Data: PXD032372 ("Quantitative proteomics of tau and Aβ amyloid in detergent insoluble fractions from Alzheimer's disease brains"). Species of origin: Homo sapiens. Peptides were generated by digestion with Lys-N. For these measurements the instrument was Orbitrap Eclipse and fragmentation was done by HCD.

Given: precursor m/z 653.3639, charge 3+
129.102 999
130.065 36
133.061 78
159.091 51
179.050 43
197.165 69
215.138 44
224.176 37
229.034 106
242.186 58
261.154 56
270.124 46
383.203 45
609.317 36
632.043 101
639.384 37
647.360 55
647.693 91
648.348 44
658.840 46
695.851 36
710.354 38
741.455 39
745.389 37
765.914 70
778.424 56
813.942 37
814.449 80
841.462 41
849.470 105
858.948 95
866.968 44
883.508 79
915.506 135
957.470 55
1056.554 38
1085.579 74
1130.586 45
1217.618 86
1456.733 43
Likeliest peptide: KLWTLVSEQTRVNAAKN
Confidence in the match: 0.99
Not ruled out: none close
Elemental formula: C86H144N26O26 | Theoretical neutral mass: 1957.0745 Da | Share of listed intensity explained: 38% | Backbone bonds with an ion: 11 of 16 | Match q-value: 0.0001 | Measured neutral mass: 1957.070 Da
Interpreted peaks:
| m/z | ion |
|---|---|
| 915.506 | y16^2+ |
| 849.470 | b15^2+ |
| 858.948 | y15^2+ |
| 647.693 | prec-17^3+ |
| 1217.618 | y11 |
| 133.061 | y1 |
| 1085.579 | b9 |
| 765.914 | y14^2+ |
| 242.186 | b2 |
| 778.424 | b13^2+ |
| 261.154 | y2 |
| 647.360 | prec-18^3+ |
| 159.091 | Imm-W |
| 658.840 | y12^2+ |
| 1130.586 | y10 |
| 741.455 | b6 |
| 224.176 | b2-18 |
| 813.942 | b14^2+ |
| 609.317 | y11^2+ |